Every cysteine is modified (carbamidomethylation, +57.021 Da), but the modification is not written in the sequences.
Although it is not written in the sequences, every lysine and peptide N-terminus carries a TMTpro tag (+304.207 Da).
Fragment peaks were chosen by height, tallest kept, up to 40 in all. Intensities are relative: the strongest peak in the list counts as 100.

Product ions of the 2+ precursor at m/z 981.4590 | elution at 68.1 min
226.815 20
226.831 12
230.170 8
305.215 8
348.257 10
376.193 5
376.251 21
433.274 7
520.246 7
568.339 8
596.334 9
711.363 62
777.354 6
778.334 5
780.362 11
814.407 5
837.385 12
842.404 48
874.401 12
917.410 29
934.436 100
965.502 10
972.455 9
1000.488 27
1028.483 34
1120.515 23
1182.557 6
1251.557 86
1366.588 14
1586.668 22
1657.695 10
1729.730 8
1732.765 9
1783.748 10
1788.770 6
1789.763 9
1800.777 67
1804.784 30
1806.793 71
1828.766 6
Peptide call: AGYDMWPGPYGSGGSR
Estimated probability: 99%
Formula: C81[13C]7H125N21[15N]2O26S
Calculated mass: 1960.9062 Da
Precursor error: -1.4 ppm
Backbone bonds with an ion: 10 of 15
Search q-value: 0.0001
Ion assignments:
226.815 20 none
226.831 12 none
230.170 8 none
305.215 8 tag ion
348.257 10 a1
376.193 5 y4
376.251 21 b1
433.274 7 b2
520.246 7 y6
568.339 8 a3
596.334 9 b3
711.363 62 b4
777.354 6 none
778.334 5 none
780.362 11 y8
814.407 5 a5
837.385 12 y9
842.404 48 b5
874.401 12 none
917.410 29 y10-NH3
934.436 100 y10
965.502 10 none
972.455 9 parent-H2O 2+
1000.488 27 a6
1028.483 34 b6
1120.515 23 y11
1182.557 6 b8
1251.557 86 y12
1366.588 14 y13
1586.668 22 y15
1657.695 10 none
1729.730 8 none
1732.765 9 none
1783.748 10 none
1788.770 6 none
1789.763 9 none
1800.777 67 none
1804.784 30 none
1806.793 71 none
1828.766 6 none

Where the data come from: Enzyme used for proteolysis: trypsin. Mass spectrometer: Orbitrap Fusion Lumos.